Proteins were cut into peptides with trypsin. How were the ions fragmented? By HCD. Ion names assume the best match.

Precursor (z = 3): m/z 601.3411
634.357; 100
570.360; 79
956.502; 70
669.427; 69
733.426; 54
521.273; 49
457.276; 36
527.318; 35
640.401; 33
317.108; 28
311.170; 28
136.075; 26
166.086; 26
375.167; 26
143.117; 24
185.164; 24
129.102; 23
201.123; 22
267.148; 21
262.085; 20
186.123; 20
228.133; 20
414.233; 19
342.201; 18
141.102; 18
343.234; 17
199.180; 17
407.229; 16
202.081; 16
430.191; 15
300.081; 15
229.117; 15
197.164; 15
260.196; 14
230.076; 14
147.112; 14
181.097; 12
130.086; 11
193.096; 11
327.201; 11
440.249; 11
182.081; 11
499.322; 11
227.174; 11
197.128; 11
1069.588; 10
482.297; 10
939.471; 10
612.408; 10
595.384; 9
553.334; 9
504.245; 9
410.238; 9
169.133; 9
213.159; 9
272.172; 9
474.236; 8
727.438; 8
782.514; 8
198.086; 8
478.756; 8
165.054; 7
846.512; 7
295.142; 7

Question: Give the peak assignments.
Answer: y1 = 147.112, y2 = 260.196, y3 = 407.229, y4 = 521.273, y5 = 634.357, y6 = 733.426, y7 = 846.512, b1 = 186.123, b3 = 414.233, b4 = 527.318, b5 = 640.401, b6 = 727.438, b8 = 956.502, b8++ = 478.756, b9 = 1069.588, y1-H2O = 129.102, y1-NH3 = 130.086, y3-CH4SO = 343.234, y4-CH4SO = 457.276, y4-NH3 = 504.245, y5-CH4SO = 570.360, y6-CH4SO = 669.427, y7-CH4SO = 782.514, b2-H2O++ = 141.102, b8-NH3 = 939.471, a4 = 499.322, a5 = 612.408, int. SND = 317.108, int. VIN = 327.201, int. LDI = 342.201, int. INM[+15.9949] = 375.167, int. LSND = 430.191, int. VINM[+15.9949] = 474.236

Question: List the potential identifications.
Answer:
- [+57.0215]-KLDILSNDLVINM[+15.9949]LK, 0.85
- none of these, 0.15

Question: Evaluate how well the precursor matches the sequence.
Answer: A theoretical m/z of 601.3413 puts the error at -0.3 ppm.

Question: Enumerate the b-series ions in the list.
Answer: b1, b3, b4, b5, b6, b8 and b9.

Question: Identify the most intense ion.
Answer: The peak at m/z 634.357 is y5: the last 5 residues (INMLK), charge 1+.

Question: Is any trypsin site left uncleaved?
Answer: The count is 1, after K1.